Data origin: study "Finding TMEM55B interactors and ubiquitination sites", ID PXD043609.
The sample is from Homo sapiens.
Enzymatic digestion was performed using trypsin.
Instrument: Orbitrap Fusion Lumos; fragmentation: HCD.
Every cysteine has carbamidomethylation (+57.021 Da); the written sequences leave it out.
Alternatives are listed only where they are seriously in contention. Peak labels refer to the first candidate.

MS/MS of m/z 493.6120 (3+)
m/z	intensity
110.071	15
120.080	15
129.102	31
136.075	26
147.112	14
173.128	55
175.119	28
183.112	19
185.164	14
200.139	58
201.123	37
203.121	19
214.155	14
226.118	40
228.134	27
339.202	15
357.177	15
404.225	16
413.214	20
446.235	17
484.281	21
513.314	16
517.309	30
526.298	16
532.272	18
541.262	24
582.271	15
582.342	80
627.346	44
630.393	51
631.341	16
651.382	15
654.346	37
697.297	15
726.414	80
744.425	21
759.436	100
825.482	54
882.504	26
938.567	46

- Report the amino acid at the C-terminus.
  Lysine, symbol K.

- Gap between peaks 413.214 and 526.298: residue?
  They sit 113.084 apart, and that matches leucine or isoleucine (L/I) (residue mass 113.084).

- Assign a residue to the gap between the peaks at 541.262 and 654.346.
  The spacing of 113.084 matches leucine or isoleucine (L/I), whose residue mass is 113.084.

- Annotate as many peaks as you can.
  147.112: y1 +K, 413.214: y3 +HE, 526.298: y4 +L, 627.346: y5 +T, 726.414: y6 +V, 825.482: y7 +V, 938.567: y8 +L, 582.342: y10++ +PQ, 201.123: b2 +VT, 541.262: b5 +DPQ, 654.346: b6 +L, 129.102: y1-H2O, 631.341: y11-NH3++, 183.112: b2-H2O, 173.128: a2, 226.118: int PQ, 339.202: int PQL, 110.071: immonium H

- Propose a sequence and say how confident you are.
  VTDPQLVVTLHEK (prob. 99%)

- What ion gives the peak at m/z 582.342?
  The signal at m/z 582.342 corresponds to y10++, namely the last 10 residues (PQLVVTLHEK), charge 2+.

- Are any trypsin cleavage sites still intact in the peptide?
  Missed cleavages: none.

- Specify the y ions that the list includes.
  y1, y3, y4, y5, y6, y7, y8 and y10.

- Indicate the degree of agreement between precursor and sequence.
  Expected m/z 493.6120; deviation +0.1 ppm.